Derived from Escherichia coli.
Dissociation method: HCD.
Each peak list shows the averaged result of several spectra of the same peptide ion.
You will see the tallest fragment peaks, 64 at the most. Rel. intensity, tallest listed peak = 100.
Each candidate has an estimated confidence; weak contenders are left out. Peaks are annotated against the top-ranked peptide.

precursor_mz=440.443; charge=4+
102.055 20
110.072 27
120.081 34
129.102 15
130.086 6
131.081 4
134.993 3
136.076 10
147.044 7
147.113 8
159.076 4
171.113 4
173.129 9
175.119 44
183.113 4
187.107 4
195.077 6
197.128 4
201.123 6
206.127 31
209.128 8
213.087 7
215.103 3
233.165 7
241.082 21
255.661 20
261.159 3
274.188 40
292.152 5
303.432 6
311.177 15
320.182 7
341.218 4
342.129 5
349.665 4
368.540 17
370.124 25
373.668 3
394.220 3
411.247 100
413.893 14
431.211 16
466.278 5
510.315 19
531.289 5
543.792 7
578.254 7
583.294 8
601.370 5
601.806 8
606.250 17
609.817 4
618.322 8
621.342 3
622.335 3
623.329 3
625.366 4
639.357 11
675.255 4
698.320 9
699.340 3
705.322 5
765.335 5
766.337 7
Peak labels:
ion	m/z
y1 +R	175.119
y3 +VH	411.247
y3 2+	206.127
y5 +GD	583.294
y5 2+	292.152
y6 +D	698.320
y6 2+	349.665
b6	675.255
y3-NH3	394.220
internal-GM[Oxidation]H	342.129
imm. E	102.055
imm. H	110.072
imm. F	120.081
Possible peptides:
  FGM[Oxidation]HADVESADGDVHR [probable]
Elemental formula: C72H107N23O27S | Share of listed intensity explained: 40% | Cleavages seen: 5 of 15 | Protein match: Small ribosomal subunit biogenesis GTPase RsgA (rsgA, P39286) | Species: Escherichia coli | Residues the ladder does not order: F1-D6, V7-A10, G12-D13, V14-H15